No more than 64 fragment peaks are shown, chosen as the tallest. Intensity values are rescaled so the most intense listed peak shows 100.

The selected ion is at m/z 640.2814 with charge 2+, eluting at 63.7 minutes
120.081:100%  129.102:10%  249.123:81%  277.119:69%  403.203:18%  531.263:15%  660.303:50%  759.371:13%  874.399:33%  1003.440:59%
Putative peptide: FEEDVEQGGNR, high
Modifications: none
Explained intensity: 98%
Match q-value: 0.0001
Observed mass: 1278.548 Da
Annotation: [(120.081, "immonium F"), (249.123, "a2"), (277.119, "b2"), (403.203, "y4"), (531.263, "y5"), (660.303, "y6"), (759.371, "y7"), (874.399, "y8"), (1003.440, "y9")]

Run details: Organism of origin: Caenorhabditis elegans. The study asks how C. elegans encodes a learned salt concentration, and seeks neuronal targets of the kinase PKC-1. Neuron-specific proteins were biotinylated by pan-neuronal TurboID and enriched with streptavidin. Total and phosphopeptide profiles were then compared between pkc-1 loss-of-function mutants and worms expressing gain-of-function pkc-1 pan-neuronally, in triplicate. Sample details: material: whole animals, neuronal proteins labelled by TurboID; genotype: pkc-1(nj3) loss of function; pan-neuronal TurboID; time: young adult; extract: streptavidin-enriched proteins, total peptides. The enzyme used for digestion was trypsin. Instrument = Q Exactive HF; fragmentation = HCD.